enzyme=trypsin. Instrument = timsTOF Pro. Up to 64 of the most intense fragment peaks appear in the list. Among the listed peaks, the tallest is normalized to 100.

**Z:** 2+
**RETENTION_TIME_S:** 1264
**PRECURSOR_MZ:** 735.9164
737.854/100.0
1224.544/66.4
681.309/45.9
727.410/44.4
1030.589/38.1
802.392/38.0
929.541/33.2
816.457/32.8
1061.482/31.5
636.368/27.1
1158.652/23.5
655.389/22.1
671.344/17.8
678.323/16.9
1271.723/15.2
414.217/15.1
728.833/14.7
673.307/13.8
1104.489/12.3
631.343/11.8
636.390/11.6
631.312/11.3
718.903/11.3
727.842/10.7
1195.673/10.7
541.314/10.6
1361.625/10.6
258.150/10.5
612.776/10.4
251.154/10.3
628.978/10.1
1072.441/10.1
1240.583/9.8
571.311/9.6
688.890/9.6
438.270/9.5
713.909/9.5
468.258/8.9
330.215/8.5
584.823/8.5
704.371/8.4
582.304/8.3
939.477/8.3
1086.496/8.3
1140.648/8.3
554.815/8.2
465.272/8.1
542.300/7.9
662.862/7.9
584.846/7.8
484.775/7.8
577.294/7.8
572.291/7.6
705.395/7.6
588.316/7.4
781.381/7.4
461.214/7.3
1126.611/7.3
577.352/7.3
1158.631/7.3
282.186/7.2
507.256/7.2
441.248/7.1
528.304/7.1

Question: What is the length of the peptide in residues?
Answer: It contains 12 residues.

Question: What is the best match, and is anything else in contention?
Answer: AQIQTLK[Carbamidomethyl]QNIEK
Conf.: fairly high

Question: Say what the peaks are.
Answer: y5 at 631.343, y6 at 816.457, y7 at 929.541, y7^2+ at 465.272, y8 at 1030.589, y9 at 1158.652, y10 at 1271.723, y10^2+ at 636.368, b4 at 441.248, b5 at 542.300, b6 at 655.389, b8^2+ at 484.775, b10 at 1195.673, b11^2+ at 662.862, y9-H2O at 1140.648, y9-NH3^2+ at 571.311, precursor-NH3^2+ at 727.410

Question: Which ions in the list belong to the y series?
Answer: y5, y6, y7, y8, y9 and y10.

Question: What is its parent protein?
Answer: Ribosomal protein eL8/eL30/eS12/Gadd45 domain-containing protein (BJG266_LOCUS42, A0A813YWD1, Adineta steineri), residues 115 to 126; number of other genes with the same peptide: 1.

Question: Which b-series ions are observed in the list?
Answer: b4, b5, b6, b8, b10 and b11.